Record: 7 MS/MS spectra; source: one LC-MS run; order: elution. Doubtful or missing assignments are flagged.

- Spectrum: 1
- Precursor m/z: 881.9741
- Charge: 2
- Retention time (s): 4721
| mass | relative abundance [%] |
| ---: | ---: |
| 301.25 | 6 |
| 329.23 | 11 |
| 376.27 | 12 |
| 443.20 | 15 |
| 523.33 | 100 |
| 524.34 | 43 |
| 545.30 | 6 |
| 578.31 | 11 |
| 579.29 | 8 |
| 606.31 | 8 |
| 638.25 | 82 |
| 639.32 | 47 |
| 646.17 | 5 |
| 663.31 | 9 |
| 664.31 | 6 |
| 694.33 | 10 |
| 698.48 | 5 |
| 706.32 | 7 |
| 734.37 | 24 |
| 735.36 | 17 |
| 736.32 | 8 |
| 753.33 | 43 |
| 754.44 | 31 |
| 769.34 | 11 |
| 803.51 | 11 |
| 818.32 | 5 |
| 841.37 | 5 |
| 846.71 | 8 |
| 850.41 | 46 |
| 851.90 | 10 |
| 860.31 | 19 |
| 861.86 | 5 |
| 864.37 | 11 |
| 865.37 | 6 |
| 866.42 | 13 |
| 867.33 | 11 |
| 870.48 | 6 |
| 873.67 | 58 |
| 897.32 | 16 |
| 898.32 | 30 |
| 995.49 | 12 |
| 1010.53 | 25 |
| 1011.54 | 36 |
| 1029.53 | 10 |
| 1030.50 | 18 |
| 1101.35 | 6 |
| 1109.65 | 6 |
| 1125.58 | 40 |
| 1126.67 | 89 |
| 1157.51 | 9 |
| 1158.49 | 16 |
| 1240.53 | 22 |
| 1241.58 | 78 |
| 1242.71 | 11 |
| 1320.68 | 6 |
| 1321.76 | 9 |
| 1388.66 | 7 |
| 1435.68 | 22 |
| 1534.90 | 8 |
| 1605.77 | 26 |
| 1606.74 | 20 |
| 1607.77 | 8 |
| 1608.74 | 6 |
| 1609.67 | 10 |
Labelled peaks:
y1 +K(tmt) 376.27
y2 +F 523.33
y3 +D 638.25
y4 +N(deam) 753.33
y5 +I 866.42
y6 +Y 1029.53
y8 +GA 1157.51
y9 +Y 1320.68
b1 +(tmt)-V 329.23
b2 +N 443.20
b3 +Y 606.31
b4 +G 663.31
b5 +A 734.37
b6 +Y 897.32
b7 +I 1010.53
b8 +N(deam) 1125.58
b9 +D 1240.53
b4-NH3 646.17
a1 301.25
a3 578.31
a5 706.32
y2 isotope 524.34
Proposed sequence: (tmt)-VNYGAYIN(deam)DFK(tmt) - almost certain
Calculated monoisotopic mass: 1761.9343 Da
Order taken from the database: none

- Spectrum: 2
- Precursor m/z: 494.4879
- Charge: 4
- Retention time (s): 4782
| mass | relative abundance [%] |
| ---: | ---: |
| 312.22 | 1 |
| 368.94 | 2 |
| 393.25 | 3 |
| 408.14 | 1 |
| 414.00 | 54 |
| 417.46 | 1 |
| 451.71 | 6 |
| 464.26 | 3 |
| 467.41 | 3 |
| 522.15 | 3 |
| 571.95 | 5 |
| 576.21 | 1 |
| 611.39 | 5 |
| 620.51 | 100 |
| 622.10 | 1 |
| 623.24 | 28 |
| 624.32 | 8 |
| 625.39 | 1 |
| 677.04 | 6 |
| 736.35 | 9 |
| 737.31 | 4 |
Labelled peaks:
y8++ 522.15
y9++ +V 571.95
y10++ +P 620.51
y11++ +L 677.04
b1 +(tmt)-Y 393.25
b3 +VM 623.24
b4 +L 736.35
y10-H2O++ 611.39
a2 464.26
b3 isotope 624.32
b4 isotope 737.31
Proposed sequence: (tmt)-YVMLPVADQDQC(cam)IR + a calcium ion in place of two protons (+37.947 Da) (site open) - about even

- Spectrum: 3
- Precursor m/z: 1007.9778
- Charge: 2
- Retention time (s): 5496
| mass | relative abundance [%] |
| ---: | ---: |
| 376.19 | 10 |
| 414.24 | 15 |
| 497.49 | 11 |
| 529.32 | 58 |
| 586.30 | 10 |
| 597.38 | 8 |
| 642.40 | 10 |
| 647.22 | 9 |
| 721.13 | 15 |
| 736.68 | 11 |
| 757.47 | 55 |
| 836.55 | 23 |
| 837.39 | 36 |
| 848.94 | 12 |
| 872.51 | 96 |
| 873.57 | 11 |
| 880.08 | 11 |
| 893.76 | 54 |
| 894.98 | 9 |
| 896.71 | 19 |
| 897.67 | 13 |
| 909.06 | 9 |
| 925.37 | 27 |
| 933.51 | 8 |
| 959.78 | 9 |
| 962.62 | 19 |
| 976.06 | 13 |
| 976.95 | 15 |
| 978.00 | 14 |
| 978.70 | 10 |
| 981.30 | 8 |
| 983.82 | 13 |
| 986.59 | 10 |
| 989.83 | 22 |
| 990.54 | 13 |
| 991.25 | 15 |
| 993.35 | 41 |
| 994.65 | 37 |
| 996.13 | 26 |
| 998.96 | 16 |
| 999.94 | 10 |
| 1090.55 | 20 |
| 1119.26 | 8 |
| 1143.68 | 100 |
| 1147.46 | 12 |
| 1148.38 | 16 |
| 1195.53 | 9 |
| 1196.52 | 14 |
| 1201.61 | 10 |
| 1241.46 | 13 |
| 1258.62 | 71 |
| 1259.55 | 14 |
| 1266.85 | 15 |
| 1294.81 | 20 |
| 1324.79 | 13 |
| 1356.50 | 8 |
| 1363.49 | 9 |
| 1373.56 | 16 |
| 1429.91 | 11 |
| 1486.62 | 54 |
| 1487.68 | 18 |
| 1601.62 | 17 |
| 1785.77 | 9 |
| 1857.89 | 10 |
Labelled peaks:
y8 925.37
y10 +FA 1143.68
y11 +D 1258.62
y12 +D 1373.56
y13 +L 1486.62
y14 +D 1601.62
b2 +(tmt)-AL 414.24
b3 +D 529.32
b4 +L 642.40
b5 +D 757.47
b6 +D 872.51
b8 +FA 1090.55
b9 +G 1147.46
y11-NH3 1241.46
y12-NH3 1356.50
prec-H2O++ 998.96
b6 isotope 873.57
y11 isotope 1259.55
y13 isotope 1487.68
Proposed sequence: (tmt)-ALDLDDFAGFSC(cam)NQGR - almost certain
Calculated monoisotopic mass: 2013.9417 Da
Cleavage: one end was not made by the enzyme
Order taken from the database: A1-L2, F7-A8, F10-R16

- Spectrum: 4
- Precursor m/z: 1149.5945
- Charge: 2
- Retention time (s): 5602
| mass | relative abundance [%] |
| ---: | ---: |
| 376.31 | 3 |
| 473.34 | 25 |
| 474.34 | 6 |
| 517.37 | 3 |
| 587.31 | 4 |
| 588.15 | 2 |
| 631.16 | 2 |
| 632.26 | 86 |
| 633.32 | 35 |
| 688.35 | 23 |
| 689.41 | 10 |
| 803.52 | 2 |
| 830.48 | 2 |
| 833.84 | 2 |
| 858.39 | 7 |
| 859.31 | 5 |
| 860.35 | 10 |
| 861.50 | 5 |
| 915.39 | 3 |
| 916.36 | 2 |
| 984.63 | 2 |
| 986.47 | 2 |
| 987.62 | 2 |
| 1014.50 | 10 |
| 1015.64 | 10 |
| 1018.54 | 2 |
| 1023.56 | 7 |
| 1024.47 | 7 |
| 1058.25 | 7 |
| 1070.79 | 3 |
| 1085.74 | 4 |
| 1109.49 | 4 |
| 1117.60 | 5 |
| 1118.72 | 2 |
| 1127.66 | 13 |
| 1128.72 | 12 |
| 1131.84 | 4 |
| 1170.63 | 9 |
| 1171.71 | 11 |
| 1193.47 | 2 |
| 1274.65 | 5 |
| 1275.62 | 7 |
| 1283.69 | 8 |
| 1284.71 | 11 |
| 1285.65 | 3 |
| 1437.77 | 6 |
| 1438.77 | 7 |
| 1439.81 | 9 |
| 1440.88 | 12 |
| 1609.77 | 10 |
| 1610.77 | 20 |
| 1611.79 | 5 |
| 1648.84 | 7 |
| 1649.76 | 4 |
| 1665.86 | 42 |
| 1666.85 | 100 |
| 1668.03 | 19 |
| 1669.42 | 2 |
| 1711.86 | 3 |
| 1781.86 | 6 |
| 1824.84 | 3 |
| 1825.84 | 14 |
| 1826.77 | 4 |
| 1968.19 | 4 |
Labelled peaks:
y1 +K(tmt) 376.31
y2 +P 473.34
y3 +N 587.31
y4 +T 688.35
y5 +D 803.52
y6 +G 860.35
y7 +Y 1023.56
y8 +F 1170.63
y9 +I 1283.69
y11 +GV 1439.81
y13 +PE 1665.86
b2 +(tmt)-TW 517.37
b3 +D 632.26
b5 +PE 858.39
b6 +G 915.39
b7 +V 1014.50
b8 +I 1127.66
b9 +F 1274.65
b10 +Y 1437.77
b12 +GD 1609.77
b14 +TN 1824.84
y13-NH3 1648.84
b8-H2O 1109.49
a5 830.48
a7 986.47
y2 isotope 474.34
y3 isotope 588.15
b3 isotope 633.32
y4 isotope 689.41
y6 isotope 861.50
b10 isotope 1438.77
y13-NH3 isotope 1649.76
Proposed sequence: (tmt)-TWDPEGVIFYGDTNPK(tmt) picked at isotope +1 - highly likely
Calculated monoisotopic mass: 2296.1781 Da
Order taken from the database: T1-W2, P4-E5

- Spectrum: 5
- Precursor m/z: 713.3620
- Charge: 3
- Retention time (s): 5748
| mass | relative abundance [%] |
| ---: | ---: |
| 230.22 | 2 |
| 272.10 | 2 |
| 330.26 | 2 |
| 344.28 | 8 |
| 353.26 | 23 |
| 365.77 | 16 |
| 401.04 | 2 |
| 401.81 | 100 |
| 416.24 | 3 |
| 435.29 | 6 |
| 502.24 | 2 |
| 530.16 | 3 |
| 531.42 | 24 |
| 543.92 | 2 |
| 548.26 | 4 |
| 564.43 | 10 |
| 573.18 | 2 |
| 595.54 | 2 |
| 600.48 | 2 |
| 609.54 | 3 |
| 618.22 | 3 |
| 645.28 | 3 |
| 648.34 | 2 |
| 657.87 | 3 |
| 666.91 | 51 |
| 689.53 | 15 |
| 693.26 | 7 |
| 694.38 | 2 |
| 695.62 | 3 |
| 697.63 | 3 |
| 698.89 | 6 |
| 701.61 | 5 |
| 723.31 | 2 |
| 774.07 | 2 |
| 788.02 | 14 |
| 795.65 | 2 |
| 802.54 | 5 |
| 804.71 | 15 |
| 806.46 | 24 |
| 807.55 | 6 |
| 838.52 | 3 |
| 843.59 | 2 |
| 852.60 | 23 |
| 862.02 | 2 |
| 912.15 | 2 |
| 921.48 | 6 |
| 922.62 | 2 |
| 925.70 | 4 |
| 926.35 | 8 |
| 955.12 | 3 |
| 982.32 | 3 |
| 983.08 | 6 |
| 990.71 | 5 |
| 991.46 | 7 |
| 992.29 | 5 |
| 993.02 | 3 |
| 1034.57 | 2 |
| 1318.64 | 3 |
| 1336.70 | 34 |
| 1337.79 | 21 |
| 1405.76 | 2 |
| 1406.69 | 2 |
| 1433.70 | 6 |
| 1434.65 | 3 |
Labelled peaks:
y3 +FLR 435.29
y4 +E 564.43
y5 +E 693.26
y6 +L 806.46
y7 +D 921.48
y8 +L 1034.57
y12 1336.70
y14++ +RN(deam) 804.71
b1 +(tmt)-W 416.24
b2 +D 531.42
b3++ +R 344.28
b4 +N(deam) 802.54
b4++ 401.81
b9++ 609.54
b10++ +D 666.91
b12++ +LE 788.02
b13++ +E 852.60
y12-H2O 1318.64
y13-H2O 1433.70
b10-H2O++ 657.87
y5 isotope 694.38
y6 isotope 807.55
y7 isotope 922.62
y12 isotope 1337.79
y13-H2O isotope 1434.65
Proposed sequence: (tmt)-WDRN(deam)GSGTLDLEEFLR - almost certain
Calculated monoisotopic mass: 2137.0643 Da
Order taken from the database: G5-T8, F14-R16

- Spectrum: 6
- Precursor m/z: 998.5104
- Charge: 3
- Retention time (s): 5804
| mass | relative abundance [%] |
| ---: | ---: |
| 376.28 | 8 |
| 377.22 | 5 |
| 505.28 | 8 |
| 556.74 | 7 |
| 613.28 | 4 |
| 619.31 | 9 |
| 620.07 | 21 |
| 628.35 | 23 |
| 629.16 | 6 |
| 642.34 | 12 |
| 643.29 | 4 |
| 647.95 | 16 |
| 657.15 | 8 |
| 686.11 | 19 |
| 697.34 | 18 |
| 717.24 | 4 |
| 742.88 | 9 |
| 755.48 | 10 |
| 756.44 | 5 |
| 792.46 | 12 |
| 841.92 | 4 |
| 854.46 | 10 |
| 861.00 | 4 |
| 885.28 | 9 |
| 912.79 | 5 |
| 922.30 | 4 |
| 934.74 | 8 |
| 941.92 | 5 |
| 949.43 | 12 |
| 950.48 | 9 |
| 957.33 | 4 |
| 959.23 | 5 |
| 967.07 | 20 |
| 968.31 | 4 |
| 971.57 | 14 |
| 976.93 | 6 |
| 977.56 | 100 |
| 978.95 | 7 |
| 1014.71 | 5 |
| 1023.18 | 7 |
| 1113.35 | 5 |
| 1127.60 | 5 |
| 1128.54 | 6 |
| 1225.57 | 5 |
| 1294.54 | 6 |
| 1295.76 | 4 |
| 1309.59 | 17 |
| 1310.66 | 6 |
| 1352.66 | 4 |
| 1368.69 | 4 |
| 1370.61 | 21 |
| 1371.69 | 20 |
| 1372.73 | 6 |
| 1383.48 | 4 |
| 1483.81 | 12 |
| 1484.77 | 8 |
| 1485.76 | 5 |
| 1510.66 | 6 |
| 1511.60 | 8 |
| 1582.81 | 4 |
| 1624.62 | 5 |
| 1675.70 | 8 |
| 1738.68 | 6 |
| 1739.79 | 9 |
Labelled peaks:
y1 +K(tmt) 376.28
y2 +E 505.28
y3 +H 642.34
y4 +L 755.48
y5 +V 854.46
y7 +LC(cam) 1127.60
y9 +N(deam)Q 1370.61
y9++ 686.11
y10 +L 1483.81
y10++ 742.88
y11 +V 1582.81
y12++ +V 841.92
y13++ +S 885.28
y15++ +YL 1023.18
b1 +(tmt)-M(ox) 377.22
b6 949.43
b8 +YL 1225.57
b11 +SVV 1510.66
b13 +LN(deam) 1738.68
y9-H2O 1352.66
b9-H2O 1294.54
b10-H2O++ 697.34
b13-H2O++ 861.00
y8++ or y14+++ 628.35
b20++ or y20++ 1309.59
y3 isotope 643.29
y4 isotope 756.44
b6 isotope 950.48
y9 isotope 1371.69
y10 isotope 1484.77
Proposed sequence: (tmt)-M(ox)PC(cam)AEDYLSVVLN(deam)QLC(cam)VLHEK(tmt) - highly likely
Calculated monoisotopic mass: 2992.5114 Da
Order taken from the database: P2-D6, Y7-L8, L15-C16

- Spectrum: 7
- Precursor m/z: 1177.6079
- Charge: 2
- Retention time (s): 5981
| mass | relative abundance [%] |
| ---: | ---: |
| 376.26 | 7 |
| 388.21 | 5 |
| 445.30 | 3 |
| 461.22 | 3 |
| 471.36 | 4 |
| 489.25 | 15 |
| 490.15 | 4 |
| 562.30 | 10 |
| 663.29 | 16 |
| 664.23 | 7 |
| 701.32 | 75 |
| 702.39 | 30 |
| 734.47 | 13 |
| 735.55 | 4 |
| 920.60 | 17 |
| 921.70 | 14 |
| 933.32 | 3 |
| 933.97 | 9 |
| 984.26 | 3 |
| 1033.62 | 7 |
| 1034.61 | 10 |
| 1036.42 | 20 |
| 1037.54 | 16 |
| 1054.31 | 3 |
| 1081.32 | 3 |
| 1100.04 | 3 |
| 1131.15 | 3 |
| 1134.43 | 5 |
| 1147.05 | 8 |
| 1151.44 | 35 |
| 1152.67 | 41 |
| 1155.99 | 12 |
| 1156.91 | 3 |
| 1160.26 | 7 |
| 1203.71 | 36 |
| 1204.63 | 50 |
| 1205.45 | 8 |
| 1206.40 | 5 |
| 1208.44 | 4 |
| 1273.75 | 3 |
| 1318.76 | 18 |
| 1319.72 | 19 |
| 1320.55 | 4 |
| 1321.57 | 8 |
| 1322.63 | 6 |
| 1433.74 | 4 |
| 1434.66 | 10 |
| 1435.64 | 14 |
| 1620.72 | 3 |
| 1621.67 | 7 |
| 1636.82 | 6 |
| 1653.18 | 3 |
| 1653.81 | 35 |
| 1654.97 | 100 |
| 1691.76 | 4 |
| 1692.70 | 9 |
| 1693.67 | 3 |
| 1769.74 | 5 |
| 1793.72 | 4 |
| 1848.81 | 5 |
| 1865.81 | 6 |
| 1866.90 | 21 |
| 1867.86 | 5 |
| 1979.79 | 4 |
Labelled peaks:
y1 +K(tmt) 376.26
y2 +W 562.30
y3 +T 663.29
y4 +A 734.47
y5 +W 920.60
y6 +I 1033.62
y8 +GI 1203.71
y9 +N(deam) 1318.76
y10 +D 1433.74
y12 +GY 1653.81
y14 +PN(deam) 1865.81
b2 +(tmt)-AS 388.21
b3 +T 489.25
b5 +PN(deam) 701.32
b8 +GYD 1036.42
b9 +N(deam) 1151.44
b10 +G 1208.44
b11 +I 1321.57
b12 +I 1434.66
b13 +W 1620.72
b14 +A 1691.76
y12-NH3 1636.82
y14-NH3 1848.81
b3-H2O 471.36
b9-NH3 1134.43
a3 461.22
b3 isotope 490.15
y3 isotope 664.23
b5 isotope 702.39
y4 isotope 735.55
b8 isotope 1037.54
b11 isotope 1322.63
Proposed sequence: (tmt)-ASTPN(deam)GYDN(deam)GIIWATWK(tmt) - almost certain
Calculated monoisotopic mass: 2353.1996 Da
Order taken from the database: A1-S2, P4-N5, G6-Y7

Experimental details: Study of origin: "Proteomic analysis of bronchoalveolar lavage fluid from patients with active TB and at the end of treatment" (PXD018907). The sample derives from Homo sapiens. Exploratory study of the host proteome in bronchoalveolar lavage fluid supernatant from tuberculosis patients, comparing active pretreatment TB cases with clinically cured patients at the end of standard 6-month therapy (one of whom later relapsed). All ten patient samples were multiplexed in a single TMT 10-plex set and fractionated into 10 fractions before LC-MS. The sample: material: bronchoalveolar lavage fluid supernatant; mixed groups: active TB pretreatment and end of treatment in one TMT set; extract: albumin and IgG depleted, C18 StageTip fractionated peptides; fraction: fraction 5. For digestion, trypsin was used. Spectra were acquired by CID fragmentation; the instrument was Orbitrap Fusion Lumos. Fragments were measured at unit resolution, so match them within 0.5 m/z.